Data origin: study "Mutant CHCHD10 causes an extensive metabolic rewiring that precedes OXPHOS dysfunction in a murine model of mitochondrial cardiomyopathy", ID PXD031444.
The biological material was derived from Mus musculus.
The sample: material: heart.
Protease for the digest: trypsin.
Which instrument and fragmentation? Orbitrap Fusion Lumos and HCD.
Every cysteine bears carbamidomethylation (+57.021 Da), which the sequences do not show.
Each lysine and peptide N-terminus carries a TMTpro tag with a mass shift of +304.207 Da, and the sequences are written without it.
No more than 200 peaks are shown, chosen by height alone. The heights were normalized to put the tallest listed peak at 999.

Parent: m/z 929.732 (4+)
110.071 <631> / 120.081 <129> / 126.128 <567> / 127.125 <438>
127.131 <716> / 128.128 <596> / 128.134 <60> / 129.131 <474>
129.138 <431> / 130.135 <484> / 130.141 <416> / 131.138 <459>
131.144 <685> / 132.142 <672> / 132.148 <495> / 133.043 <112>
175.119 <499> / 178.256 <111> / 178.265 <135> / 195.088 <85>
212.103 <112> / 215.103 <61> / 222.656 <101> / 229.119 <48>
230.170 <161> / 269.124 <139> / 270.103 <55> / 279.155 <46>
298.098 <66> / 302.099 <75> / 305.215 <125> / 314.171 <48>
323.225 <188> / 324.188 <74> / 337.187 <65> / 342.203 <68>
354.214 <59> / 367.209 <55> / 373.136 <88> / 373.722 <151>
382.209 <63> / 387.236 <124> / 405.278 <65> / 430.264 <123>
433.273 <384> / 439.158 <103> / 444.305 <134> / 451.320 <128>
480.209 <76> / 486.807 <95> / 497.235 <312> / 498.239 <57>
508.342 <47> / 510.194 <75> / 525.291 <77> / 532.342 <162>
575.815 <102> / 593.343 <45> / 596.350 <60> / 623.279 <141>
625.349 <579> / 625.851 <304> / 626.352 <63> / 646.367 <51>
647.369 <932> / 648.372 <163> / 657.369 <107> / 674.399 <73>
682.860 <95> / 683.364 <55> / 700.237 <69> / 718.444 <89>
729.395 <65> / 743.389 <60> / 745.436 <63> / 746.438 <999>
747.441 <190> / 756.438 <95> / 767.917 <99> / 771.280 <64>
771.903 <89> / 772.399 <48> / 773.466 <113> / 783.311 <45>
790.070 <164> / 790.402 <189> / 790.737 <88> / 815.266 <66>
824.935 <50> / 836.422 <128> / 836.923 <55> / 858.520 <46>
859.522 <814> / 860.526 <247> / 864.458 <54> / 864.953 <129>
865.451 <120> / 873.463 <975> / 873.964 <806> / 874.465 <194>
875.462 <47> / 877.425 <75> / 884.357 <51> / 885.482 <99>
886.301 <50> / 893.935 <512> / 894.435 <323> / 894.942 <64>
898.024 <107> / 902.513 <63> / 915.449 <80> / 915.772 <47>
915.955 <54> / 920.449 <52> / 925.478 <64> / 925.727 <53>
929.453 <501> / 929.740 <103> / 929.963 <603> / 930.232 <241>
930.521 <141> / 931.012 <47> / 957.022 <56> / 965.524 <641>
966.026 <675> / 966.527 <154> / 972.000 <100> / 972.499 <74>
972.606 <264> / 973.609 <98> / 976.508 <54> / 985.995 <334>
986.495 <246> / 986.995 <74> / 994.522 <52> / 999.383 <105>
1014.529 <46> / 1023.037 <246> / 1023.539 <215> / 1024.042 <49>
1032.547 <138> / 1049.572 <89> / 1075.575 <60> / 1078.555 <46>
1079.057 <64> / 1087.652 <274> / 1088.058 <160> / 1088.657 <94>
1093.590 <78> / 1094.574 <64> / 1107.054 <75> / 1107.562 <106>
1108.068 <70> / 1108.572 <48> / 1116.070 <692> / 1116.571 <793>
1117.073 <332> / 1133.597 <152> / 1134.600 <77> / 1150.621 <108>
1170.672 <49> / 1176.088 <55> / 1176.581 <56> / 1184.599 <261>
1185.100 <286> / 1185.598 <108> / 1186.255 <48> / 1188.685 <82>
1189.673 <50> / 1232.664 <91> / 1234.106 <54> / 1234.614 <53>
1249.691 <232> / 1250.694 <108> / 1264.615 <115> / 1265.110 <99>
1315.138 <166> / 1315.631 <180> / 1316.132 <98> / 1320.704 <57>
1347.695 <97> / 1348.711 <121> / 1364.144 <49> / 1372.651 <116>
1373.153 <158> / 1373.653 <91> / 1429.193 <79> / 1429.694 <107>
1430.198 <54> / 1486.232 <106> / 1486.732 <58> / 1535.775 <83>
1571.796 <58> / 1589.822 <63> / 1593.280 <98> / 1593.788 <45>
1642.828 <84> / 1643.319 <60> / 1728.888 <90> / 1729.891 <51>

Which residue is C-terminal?
R, arginine.

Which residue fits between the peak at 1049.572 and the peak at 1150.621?
The gap equals 101.049 and corresponds to threonine (T), which has a residue mass of 101.048.

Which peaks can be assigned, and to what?
175.119 → y1 +R
444.305 → y3 +LR
222.656 → y3 2+
674.399 → y5 +TE
773.466 → y6 +V
387.236 → y6 2+
902.513 → y7 +E
1049.572 → y8 +F
525.291 → y8 2+
1150.621 → y9 +T
575.815 → y9 2+
1249.691 → y10 +V
625.349 → y10 2+
682.860 → y11 2+ +D
767.917 → y13 2+ +GL
824.935 → y14 2+ +N
873.463 → y15 2+ +P
965.524 → y17 2+ +AL
1023.037 → y18 2+ +D
1116.070 → y20 2+ +GE
1184.599 → y21 2+ +H
790.070 → y21 3+
1264.615 → y22 2+ +C
1315.138 → y23 2+ +T
1372.651 → y24 2+ +D
1429.193 → y25 2+ +I
433.273 → b1 +Q
532.342 → b2 +V
647.369 → b3 +D
746.438 → b4 +V
859.522 → b5 +L
972.606 → b6 +I
1188.685 → b8 +DT
1348.711 → b9 +C
743.389 → b10 2+ +H
771.903 → b11 2+ +G
836.422 → b12 2+ +E
893.935 → b13 2+ +D
985.995 → b15 2+ +AL
1234.106 → b20 2+
657.369 → y5-NH3
756.438 → y6-NH3
885.482 → y7-NH3
1032.547 → y8-NH3
1133.597 → y9-NH3
1232.664 → y10-NH3
1347.695 → y11-NH3
1728.888 → y15-NH3
864.458 → y15-H2O 2+
864.953 → y15-NH3 2+
1014.529 → y18-NH3 2+
1078.555 → y19-H2O 2+
1107.054 → y20-H2O 2+
1176.088 → y21-NH3 2+
1364.144 → y24-NH3 2+
1170.672 → b8-H2O
920.449 → b14-H2O 2+
405.278 → a1
718.444 → a4
925.478 → parent-NH3 4+
195.088 → int. HG
212.103 → int. PN
215.103 → int. VD
229.119 → int. ID
269.124 → int. PNG
270.103 → int. CH-CO
298.098 → int. CH
302.099 → int. GED
314.171 → int. VDV
342.203 → int. LID
373.136 → int. GEDA
382.209 → int. LPNG
439.158 → int. HGED
497.235 → int. PNGLD
110.071 → immonium H
120.081 → immonium F
133.043 → immonium C(cam)
305.215 → tag ion
126.128 → reporter ion
127.125 → reporter ion
127.131 → reporter ion
128.128 → reporter ion
128.134 → reporter ion
129.131 → reporter ion
129.138 → reporter ion
130.135 → reporter ion
130.141 → reporter ion
131.138 → reporter ion
131.144 → reporter ion
132.142 → reporter ion
132.148 → reporter ion
498.239 → int. PNGLD M+1
625.851 → y10 2+ M+1
626.352 → y10 2+ M+2
648.372 → b3 M+1
683.364 → y11 2+ M+1
747.441 → b4 M+1
772.399 → b11 2+ M+1
790.402 → y21 3+ M+1
790.737 → y21 3+ M+2
836.923 → b12 2+ M+1
860.526 → b5 M+1
865.451 → y15-NH3 2+ M+1
873.964 → y15 2+ M+1
874.465 → y15 2+ M+2
894.435 → b13 2+ M+1
894.942 → b13 2+ M+2
925.727 → parent-NH3 4+ M+1
966.026 → y17 2+ M+1
966.527 → y17 2+ M+2
973.609 → b6 M+1
986.495 → b15 2+ M+1
986.995 → b15 2+ M+2
1023.539 → y18 2+ M+1
1024.042 → y18 2+ M+2
1079.057 → y19-H2O 2+ M+1
1107.562 → y20-H2O 2+ M+1
1108.068 → y20-H2O 2+ M+2
1108.572 → y20-H2O 2+ M+3
1116.571 → y20 2+ M+1
1117.073 → y20 2+ M+2
1134.600 → y9-NH3 M+1
1176.581 → y21-NH3 2+ M+1
1185.100 → y21 2+ M+1
1185.598 → y21 2+ M+2
1234.614 → b20 2+ M+1
1250.694 → y10 M+1
1265.110 → y22 2+ M+1
1315.631 → y23 2+ M+1
1316.132 → y23 2+ M+2
1373.153 → y24 2+ M+1
1373.653 → y24 2+ M+2
1429.694 → y25 2+ M+1
1430.198 → y25 2+ M+2
1729.891 → y15-NH3 M+1

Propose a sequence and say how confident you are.
QVDVLIDTCHGEDALPNGLDVTFEVTELRR, probability 0.99

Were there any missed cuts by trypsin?
Missed sites: 1, after R29.

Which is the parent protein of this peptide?
Sorting and assembly machinery component 50 homolog (Samm50, Q8BGH2), residues 98 to 127.

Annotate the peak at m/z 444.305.
For m/z 444.305, the assignment is y3: the last 3 residues (LRR), charge 1+.